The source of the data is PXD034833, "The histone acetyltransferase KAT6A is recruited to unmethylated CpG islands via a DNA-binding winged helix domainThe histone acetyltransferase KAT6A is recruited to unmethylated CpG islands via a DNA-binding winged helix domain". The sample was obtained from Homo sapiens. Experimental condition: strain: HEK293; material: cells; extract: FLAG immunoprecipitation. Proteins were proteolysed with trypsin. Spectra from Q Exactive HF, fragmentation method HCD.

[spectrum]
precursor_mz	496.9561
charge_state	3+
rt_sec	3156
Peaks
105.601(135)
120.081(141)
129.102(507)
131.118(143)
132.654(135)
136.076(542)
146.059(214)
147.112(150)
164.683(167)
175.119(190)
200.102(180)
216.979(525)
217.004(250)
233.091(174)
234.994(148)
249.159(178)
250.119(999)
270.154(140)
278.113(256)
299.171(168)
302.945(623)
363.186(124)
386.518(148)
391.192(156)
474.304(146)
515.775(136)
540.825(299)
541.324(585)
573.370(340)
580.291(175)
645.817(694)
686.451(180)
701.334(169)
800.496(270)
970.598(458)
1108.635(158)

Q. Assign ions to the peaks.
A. 147.112 [y_1 +K]; 474.304 [y_4 +QAK]; 573.370 [y_5 +V]; 686.451 [y_6 +L]; 800.496 [y_7 +N]; 970.598 [y_9 +GI]; 278.113 [b_2 +NY]; 391.192 [b_3 +I]; 129.102 [y_1-H2O]; 541.324 [y_10-NH3^2]; 250.119 [a_2]; 200.102 [internal QA]; 299.171 [internal IQG]; 136.076 [Imm-Y]

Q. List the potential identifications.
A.
  NYIQGINLVQAKK (firm)

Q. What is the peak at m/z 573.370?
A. m/z 573.370 corresponds to y_5, i.e. the last 5 residues (VQAKK), charge 1+.